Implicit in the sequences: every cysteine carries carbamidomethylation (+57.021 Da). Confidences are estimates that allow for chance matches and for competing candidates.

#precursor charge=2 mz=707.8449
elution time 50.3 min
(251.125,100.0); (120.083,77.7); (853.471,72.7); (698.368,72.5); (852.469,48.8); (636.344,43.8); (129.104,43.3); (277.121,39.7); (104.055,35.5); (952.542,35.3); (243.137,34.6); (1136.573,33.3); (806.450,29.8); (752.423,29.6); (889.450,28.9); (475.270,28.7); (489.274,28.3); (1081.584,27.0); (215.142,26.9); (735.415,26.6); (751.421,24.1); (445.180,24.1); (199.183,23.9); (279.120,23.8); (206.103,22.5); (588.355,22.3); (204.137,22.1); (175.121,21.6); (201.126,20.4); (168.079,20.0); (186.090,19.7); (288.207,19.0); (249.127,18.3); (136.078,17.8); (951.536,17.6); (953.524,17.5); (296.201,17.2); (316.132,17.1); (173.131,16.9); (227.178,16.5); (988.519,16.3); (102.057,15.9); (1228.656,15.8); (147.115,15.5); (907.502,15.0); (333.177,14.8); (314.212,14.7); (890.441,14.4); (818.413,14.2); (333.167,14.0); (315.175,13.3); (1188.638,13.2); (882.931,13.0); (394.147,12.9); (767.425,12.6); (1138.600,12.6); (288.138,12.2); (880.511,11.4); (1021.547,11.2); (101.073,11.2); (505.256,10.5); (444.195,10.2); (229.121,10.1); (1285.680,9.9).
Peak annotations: 102.057 [imm. E] | 104.055 [imm. M] | 120.083 [imm. F] | 129.104 [y1-H2O] | 147.115 [y1] | 204.137 [y2] | 251.125 [a2] | 279.120 [b2] | 394.147 [b3] | 489.274 [y5] | 636.344 [y6] | 735.415 [y7] | 806.450 [y8] | 907.502 [y9] | 1021.547 [y10] | 1136.573 [y11]
Shortlist:
1. MFDNTAVFGVEGK, probability 0.99
Error: +10.9 ppm
Bond coverage: 9 of 12
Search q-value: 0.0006
Precursor neutral mass: 1413.675 Da
Cleavage: one end was not made by the enzyme

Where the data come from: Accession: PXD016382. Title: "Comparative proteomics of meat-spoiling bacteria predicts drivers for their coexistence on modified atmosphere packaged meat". Five meat-spoiling bacteria (Brochothrix thermosphacta and four lactic acid bacteria of the genera Carnobacterium and Leuconostoc) were grown in a meat simulation medium under constant aeration with air, 100% N2, 30% CO2/70% O2 or 30% CO2/70% N2. The study asks how oxygen and carbon dioxide reshape each species' proteome, using label-free quantitative proteomics of exponential-phase cells from triplicate cultures. Sample details: material: bacterial cells; medium: meat simulation medium; time: exponential growth phase. Proteolytic enzyme: trypsin. Spectra were recorded on Q Exactive HF-X using HCD fragmentation.